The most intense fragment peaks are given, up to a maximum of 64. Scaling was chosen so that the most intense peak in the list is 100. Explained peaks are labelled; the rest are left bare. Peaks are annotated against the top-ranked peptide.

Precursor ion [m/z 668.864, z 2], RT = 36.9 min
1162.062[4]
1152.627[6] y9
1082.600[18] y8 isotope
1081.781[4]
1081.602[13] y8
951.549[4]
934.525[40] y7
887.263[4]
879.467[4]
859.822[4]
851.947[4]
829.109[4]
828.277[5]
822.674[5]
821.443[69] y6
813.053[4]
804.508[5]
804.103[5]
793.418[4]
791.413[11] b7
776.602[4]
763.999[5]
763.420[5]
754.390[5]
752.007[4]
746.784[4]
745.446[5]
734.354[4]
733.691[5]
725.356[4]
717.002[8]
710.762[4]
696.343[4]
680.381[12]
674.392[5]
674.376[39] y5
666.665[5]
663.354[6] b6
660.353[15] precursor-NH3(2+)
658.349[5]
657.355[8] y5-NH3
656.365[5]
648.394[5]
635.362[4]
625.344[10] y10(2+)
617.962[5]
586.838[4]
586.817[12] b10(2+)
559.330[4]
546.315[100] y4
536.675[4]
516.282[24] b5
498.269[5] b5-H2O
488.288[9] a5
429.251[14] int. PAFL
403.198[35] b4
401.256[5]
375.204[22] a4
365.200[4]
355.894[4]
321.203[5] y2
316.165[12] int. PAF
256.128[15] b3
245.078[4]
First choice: SPAFLFQPQRF-(amid) (0.99)
Modified residues: amidation on the C-terminus
Elemental formula: C65H93N17O14
Matched intensity: 71%
Source protein: Pro-FMRFamide-related neuropeptide FF (Npff, Q9WVA8)
Species: Mus musculus
Observed mass: 1335.713 Da

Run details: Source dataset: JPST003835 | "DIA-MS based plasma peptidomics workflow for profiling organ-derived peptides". The sample was prepared from Mus musculus. Sample details: material: cerebellum; extract: endogenous peptide extract. Measurement was carried out with no protease digestion. The data come from timsTOF HT.